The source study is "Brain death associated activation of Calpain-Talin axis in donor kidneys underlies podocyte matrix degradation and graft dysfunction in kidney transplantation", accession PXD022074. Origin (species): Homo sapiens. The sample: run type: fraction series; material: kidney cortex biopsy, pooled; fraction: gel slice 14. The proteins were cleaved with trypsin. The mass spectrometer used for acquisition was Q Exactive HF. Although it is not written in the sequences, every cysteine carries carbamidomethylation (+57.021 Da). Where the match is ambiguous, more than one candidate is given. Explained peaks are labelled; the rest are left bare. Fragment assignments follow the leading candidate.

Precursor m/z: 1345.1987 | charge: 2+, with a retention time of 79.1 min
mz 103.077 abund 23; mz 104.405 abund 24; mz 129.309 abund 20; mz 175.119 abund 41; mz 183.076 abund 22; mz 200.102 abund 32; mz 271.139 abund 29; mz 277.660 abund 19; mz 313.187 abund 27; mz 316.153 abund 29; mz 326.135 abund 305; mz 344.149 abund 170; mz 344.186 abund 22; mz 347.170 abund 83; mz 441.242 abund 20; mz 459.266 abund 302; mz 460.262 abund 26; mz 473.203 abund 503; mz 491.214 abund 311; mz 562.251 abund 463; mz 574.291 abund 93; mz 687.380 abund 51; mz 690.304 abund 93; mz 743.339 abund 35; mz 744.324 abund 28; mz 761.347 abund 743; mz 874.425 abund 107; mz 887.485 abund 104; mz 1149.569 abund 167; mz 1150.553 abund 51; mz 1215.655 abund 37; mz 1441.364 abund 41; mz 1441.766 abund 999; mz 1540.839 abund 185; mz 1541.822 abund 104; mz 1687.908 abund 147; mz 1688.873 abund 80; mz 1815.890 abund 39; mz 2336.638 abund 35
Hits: not identified